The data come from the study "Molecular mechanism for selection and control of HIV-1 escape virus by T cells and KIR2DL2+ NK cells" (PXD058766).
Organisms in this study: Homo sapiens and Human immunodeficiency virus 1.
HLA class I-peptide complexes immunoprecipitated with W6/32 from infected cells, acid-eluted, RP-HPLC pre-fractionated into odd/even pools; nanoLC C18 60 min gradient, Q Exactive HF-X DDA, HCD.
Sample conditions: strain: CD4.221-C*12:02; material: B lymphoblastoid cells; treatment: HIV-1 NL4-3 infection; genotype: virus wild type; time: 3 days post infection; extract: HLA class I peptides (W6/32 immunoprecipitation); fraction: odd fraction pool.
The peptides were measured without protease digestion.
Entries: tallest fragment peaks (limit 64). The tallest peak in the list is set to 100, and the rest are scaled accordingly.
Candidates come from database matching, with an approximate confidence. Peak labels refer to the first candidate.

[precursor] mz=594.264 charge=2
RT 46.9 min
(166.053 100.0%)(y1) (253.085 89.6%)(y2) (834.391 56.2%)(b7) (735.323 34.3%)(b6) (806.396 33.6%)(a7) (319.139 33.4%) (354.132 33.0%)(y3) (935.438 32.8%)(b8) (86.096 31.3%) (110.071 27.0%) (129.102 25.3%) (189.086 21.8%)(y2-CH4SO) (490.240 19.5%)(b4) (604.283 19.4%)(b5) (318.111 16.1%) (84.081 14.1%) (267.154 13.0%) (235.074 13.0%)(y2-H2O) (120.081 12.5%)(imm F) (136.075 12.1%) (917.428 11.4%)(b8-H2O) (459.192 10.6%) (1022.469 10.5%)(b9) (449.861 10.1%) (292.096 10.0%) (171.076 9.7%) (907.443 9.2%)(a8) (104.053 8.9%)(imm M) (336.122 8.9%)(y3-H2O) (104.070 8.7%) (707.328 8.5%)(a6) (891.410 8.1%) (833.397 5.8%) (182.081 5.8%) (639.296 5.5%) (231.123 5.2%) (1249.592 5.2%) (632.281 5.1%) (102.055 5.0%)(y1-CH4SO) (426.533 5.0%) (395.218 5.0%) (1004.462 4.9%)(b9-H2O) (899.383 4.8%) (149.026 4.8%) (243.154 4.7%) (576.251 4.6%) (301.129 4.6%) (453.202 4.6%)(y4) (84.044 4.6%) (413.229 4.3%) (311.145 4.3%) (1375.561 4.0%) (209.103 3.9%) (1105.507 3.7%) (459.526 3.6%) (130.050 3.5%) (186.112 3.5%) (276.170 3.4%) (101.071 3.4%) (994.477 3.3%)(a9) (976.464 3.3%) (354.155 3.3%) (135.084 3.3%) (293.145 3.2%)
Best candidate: RAFDNMVTSM(ox)
Probability correct: 99%
Other contenders: none
Mods: oxidation on M10
Formula: C48H78N14O17S2
Theoretical neutral mass: 1186.5111 Da
Intensity explained: 61%
Bond coverage: 6 of 9
Protein's organism: Homo sapiens
Residues the ladder does not order: R1-D4